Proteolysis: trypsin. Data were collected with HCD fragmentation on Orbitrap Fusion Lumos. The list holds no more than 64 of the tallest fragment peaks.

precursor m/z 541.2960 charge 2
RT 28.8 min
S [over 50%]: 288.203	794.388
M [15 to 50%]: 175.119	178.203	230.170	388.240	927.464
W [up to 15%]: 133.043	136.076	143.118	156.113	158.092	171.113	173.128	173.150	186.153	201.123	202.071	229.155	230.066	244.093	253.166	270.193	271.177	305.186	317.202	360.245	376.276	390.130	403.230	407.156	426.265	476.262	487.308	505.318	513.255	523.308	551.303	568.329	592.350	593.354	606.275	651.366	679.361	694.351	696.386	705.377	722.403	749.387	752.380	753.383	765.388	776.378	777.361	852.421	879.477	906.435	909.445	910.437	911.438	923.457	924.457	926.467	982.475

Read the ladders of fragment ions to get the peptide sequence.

Precursor: m/z 541.2960; charge: 2+; neutral mass: 1080.577 Da.

y ions, from the C-terminus, starting at water plus a proton (19.018):
y1 175.119: +156.101 = R
y2 288.203: +113.084 = L/I
y3 403.230: +115.027 = D
y5 694.351: +291.121 = a gap (could be Q + Y, in either order)
y6 765.388: +71.037 = A
What remains between the final y ion and the whole peptide (MH+)? 316.20 = S with the terminal +229.16

b series from the N-terminal end, starting value H+ (1.007):
b1 317.202: +316.195 = S with the terminal +229.16
b2 388.240: +71.038 = A
b3 551.303: +163.063 = Y
b4 679.361: +128.058 = Q
b5 794.388: +115.027 = D
MH+ - H2O - last b ion: 269.19 = a gap (could be L/I + R, in either order)

The match is [TMT6plex]-SAYQDIR (calculated mass 1080.577 Da). The masses do not tell L from I, so that choice is not read from the ladders.

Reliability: almost certain
What each peak is: 136.076 imm(Y); 158.092 y1-NH3+; 175.119 y1+; 230.170 intact tag; 244.093 int. QD; 270.193 y2-H2O+; 271.177 y2-NH3+; 288.203 y2+; 317.202 b1+; 360.245 a2+; 388.240 b2+; 403.230 y3+; 407.156 int. YQD; 523.308 a3+; 551.303 b3+; 651.366 a4+; 679.361 b4+; 694.351 y5+; 765.388 y6+; 776.378 b5-H2O+; 777.361 b5-NH3+; 794.388 b5+